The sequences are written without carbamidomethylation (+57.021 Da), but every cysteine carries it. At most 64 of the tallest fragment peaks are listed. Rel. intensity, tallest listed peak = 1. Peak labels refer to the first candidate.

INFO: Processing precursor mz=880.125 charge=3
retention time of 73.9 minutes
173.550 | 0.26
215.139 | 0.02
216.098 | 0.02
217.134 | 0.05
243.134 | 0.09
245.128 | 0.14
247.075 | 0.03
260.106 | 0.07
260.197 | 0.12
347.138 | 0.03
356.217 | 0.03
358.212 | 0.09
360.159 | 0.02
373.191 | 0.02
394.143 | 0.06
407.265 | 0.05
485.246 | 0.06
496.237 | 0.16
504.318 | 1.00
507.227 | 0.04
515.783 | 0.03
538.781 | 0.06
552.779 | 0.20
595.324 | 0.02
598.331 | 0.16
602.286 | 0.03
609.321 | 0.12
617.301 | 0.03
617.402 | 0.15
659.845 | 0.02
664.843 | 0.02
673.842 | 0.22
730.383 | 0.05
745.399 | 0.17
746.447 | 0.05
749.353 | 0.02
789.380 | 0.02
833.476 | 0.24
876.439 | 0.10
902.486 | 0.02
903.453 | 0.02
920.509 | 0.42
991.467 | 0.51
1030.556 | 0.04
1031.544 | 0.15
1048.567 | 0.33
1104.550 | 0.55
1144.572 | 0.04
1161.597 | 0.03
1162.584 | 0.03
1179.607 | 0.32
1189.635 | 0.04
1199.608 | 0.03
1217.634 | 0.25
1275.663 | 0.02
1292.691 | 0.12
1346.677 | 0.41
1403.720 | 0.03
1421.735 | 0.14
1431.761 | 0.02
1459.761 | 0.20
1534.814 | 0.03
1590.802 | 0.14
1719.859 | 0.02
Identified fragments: 260.197 (y2 +IK); 407.265 (y3 +F); 504.318 (y4 +P); 617.402 (y5 +L); 746.447 (y6 +E); 833.476 (y7 +S); 920.509 (y8 +S); 1048.567 (y9 +Q); 1179.607 (y10 +M); 1292.691 (y11 +L); 1421.735 (y12 +E); 1534.814 (y13 +I); 485.246 (b4); 598.331 (b5 +L); 745.399 (b6 +F); 876.439 (b7 +M); 991.467 (b8 +D); 496.237 (b8 2+); 1104.550 (b9 +L); 552.779 (b9 2+); 1217.634 (b10 +I); 609.321 (b10 2+); 1346.677 (b11 +E); 673.842 (b11 2+); 1459.761 (b12 +L); 730.383 (b12 2+); 1590.802 (b13 +M); 903.453 (b15 2+ +QS); 1030.556 (y9-H2O); 1031.544 (y9-NH3); 515.783 (y9-H2O 2+); 1161.597 (y10-H2O); 1162.584 (y10-NH3); 1275.663 (y11-NH3); 1403.720 (y12-H2O); 664.843 (b11-H2O 2+); 1189.635 (a10); 1431.761 (a12); 215.139 (internal-IE-CO); 216.098 (internal-QS); 217.134 (internal-PF-CO); 243.134 (internal-IE); 245.128 (internal-PF); 247.075 (internal-MD); 260.106 (internal-MQ); 347.138 (internal-MQS); 356.217 (internal-LIE); 358.212 (internal-LPF); 360.159 (internal-MDL); 373.191 (internal-LMQ); 394.143 (internal-FMD); 507.227 (internal-LFMD)
Peptide call: NRDVLFMDLIELMQSSELPFIK
Confidence in the match: 99%
Alternative assignments: none in contention
Modifications: none
Bonds covered: 17 of 21
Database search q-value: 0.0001
Protein: Unconventional myosin-Ie (Myo1e, E9Q634)
Protein's organism: Mus musculus
Order not shown by the fragments: N1-V4, I21-K22

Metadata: Source species: Mus musculus. Sample conditions: material: macrophage protein extract; treatment: LPS stimulation overnight; dose: 500 ng/ml LPS; extract: immunoprecipitation with biotinylated monoclonal antibody. Enzyme: trypsin. MS2 spectra: HCD, acquired on Orbitrap Fusion Lumos.